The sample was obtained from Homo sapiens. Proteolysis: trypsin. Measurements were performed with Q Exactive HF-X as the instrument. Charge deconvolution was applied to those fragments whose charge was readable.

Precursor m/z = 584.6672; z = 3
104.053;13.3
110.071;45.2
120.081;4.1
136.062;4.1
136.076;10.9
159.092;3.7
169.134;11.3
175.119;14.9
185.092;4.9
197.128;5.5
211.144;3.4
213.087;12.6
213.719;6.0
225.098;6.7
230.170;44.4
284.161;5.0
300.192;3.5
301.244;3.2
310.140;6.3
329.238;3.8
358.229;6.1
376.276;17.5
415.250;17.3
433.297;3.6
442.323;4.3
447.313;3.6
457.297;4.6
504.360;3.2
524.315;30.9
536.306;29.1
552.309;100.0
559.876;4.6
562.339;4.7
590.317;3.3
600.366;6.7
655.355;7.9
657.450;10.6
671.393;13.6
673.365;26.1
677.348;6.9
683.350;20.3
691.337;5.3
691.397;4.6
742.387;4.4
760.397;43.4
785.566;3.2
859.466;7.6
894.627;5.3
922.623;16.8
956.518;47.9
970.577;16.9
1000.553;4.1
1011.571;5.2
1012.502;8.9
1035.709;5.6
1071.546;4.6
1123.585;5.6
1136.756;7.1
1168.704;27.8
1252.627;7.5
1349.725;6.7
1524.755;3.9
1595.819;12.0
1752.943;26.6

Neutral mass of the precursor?
The m/z less the proton mass (1.00728), all multiplied by 3, is 1750.980 Da.

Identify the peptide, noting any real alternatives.
(tmt)-GAGHMVPTDK(tmt)PLA
Confidence: firm, 99%

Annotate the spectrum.
300.192 y3
657.450 y4
970.577 y7
358.229 b2
415.250 b3
552.309 b4
683.350 b5
524.315 a4
655.355 a5
671.393 internal PTDK(tmt)
104.053 imm. M
110.071 imm. H
230.170 whole tag

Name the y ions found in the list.
y3, y4 and y7.

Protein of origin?
Lysosomal protective protein (CTSA, P10619), residues 454 to 466.